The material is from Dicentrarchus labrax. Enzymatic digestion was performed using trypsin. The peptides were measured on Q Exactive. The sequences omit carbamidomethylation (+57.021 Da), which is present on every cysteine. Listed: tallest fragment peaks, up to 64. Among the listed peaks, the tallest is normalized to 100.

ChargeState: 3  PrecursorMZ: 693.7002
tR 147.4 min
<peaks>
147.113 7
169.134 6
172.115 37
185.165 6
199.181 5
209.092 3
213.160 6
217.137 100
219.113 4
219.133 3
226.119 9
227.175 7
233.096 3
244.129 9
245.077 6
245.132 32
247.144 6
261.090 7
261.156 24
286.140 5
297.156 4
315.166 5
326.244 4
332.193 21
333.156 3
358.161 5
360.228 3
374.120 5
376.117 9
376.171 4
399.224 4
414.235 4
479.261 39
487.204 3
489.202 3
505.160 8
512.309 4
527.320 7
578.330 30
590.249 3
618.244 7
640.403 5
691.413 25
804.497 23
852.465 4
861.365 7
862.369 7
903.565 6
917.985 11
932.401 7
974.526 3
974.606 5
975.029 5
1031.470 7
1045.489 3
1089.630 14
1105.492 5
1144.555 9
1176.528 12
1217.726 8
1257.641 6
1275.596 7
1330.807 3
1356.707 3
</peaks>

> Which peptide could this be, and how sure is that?
MLMEDELKDAVLLVFANK
Reliability: 0.99
Runners-up: none

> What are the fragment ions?
217.137 = a2; 479.261 = y4; 245.132 = b2; 578.330 = y5; 691.413 = y6; 261.156 = y2; 804.497 = y7; 332.193 = y3; 1089.630 = y10; 1176.528 = b10; 917.985 = y16(2+); 244.129 = y2-NH3; 376.117 = internal-MED; 1217.726 = y11; 505.160 = internal-MEDE; 1275.596 = b11; 261.090 = internal-ME; 862.369 = b7; 147.113 = y1; 227.175 = internal-LL; 903.565 = y8; 245.077 = internal-ED; 213.160 = internal-VL; 247.144 = internal-VF; 185.165 = internal-VL-CO; 1105.492 = b9; 199.181 = internal-LL-CO; 315.166 = y3-NH3; 374.120 = internal-EDE; 286.140 = internal-DAV; 974.606 = y9; 358.161 = b3-H2O; 975.029 = y17(2+) iso1; 414.235 = internal-KDAV; 219.113 = internal-FA; 399.224 = internal-DAVL; 376.171 = b3; 326.244 = internal-VLL; 852.465 = y15(2+); 333.156 = internal-FAN; 487.204 = b4-H2O; 974.526 = y17(2+); 360.228 = internal-LVF; 1330.807 = y12; 233.096 = internal-ME-CO; 489.202 = internal-LMED

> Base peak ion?
It is a2 at m/z 217.137: the first 2 residues (ML), charge 1+, minus CO.

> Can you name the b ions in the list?
b2, b3, b7, b9, b10 and b11.